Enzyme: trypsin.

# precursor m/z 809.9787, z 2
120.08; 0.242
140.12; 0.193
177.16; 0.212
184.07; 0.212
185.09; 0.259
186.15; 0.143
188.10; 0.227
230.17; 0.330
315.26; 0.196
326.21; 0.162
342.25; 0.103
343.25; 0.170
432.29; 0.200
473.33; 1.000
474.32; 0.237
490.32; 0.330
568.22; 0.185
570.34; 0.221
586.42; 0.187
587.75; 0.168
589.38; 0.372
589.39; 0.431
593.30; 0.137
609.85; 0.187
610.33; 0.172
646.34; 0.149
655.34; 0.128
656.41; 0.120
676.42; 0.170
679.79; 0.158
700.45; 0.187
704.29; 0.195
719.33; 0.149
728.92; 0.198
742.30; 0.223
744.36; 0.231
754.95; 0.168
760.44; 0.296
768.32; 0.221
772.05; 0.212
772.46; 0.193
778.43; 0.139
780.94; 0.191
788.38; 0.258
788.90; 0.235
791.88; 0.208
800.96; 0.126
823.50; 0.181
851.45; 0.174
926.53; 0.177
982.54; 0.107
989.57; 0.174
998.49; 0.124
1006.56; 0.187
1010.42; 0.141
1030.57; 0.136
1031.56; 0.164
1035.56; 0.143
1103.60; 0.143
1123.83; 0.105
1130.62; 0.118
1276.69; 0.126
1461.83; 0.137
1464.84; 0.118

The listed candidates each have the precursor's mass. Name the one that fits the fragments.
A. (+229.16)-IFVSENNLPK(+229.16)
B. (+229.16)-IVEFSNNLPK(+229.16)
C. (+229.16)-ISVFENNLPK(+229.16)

Option: A; peptide: (+229.16)-IFVSENNLPK(+229.16).

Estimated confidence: 0.99
Fragment matches: y(2) 473.33, b(3) 589.39, b(2) 490.32, imm F 120.08, a(1) 315.26, y(3) 586.42, y(4) 700.45, b(1) 343.25, b(4) 676.42, y(7) 1030.57, prec-H2O²⁺ 800.96, y(9) 1276.69